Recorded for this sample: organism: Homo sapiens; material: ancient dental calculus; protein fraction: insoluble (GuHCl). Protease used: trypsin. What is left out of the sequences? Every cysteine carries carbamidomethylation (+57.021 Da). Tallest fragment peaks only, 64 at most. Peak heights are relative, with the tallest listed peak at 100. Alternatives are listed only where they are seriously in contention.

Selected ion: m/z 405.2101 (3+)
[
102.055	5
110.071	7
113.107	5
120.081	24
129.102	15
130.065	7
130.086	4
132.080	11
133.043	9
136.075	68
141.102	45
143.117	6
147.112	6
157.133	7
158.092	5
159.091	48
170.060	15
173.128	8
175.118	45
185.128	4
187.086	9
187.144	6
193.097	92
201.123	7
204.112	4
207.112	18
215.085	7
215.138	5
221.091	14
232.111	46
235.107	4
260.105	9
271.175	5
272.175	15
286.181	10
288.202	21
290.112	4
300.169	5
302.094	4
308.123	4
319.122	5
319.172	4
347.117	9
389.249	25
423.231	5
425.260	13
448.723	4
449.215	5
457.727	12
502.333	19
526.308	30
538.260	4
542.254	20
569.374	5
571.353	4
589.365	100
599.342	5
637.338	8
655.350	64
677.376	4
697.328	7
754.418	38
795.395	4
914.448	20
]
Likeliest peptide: IWCVETHIR [confident]
Calculated mass: 1212.6074 Da
Precursor error: +0.9 ppm
Share of listed intensity explained: 37%
Bonds covered: 7 of 8
Neutral mass: 1212.608 Da
Residues whose order the peaks leave open: I1-W2
Fragment ions: 655.350 [y5]; 159.091 [imm. W]; 175.118 [y1]; 754.418 [y6]; 526.308 [y4]; 288.202 [y2]; 542.254 [y8-NH3++]; 914.448 [y7]; 272.175 [a2]; 425.260 [y3]; 457.727 [y7++]; 133.043 [imm. C(cam)]; 637.338 [y5-H2O]; 110.071 [imm. H]; 300.169 [b2]; 449.215 [y7-NH3++]; 158.092 [y1-NH3]; 271.175 [y2-NH3]; 102.055 [imm. E]; 448.723 [y7-H2O++]; 319.172 [y5-H2O++]